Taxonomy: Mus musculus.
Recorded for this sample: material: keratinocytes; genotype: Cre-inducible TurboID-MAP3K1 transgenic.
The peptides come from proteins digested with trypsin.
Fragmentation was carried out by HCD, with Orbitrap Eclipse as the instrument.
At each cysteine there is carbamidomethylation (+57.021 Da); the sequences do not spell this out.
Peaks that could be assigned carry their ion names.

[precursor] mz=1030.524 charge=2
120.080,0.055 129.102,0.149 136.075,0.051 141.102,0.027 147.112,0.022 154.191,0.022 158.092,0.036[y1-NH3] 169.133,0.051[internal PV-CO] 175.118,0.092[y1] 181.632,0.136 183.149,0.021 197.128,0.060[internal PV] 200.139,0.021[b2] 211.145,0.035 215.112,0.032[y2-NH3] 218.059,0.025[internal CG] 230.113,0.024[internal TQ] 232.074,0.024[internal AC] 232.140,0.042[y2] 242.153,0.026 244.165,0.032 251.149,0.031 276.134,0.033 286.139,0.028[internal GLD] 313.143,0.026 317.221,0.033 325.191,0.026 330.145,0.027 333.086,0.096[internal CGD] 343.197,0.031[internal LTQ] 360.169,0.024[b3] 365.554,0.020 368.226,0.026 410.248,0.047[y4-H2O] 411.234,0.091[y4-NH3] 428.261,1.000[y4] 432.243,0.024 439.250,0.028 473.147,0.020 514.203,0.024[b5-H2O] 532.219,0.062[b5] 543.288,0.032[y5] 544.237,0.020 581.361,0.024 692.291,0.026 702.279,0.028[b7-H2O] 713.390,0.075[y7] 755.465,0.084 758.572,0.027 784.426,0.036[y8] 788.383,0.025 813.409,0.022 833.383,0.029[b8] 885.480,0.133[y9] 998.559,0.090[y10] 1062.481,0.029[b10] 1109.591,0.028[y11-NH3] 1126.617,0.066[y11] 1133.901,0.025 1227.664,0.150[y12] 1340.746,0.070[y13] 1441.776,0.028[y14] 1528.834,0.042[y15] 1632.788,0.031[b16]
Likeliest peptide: KACGDSTLTQITAGLDPVGR (99%)
Modified residues: only the fixed ones
Elemental formula: C85H146N26O31S
Explained intensity: 70%
Bonds covered: 15 of 19
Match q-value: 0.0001
Species: Mus musculus
Observed mass: 2059.033 Da
Residues the ladder does not order: K1-A2, G4-D5, G14-L15, P17-V18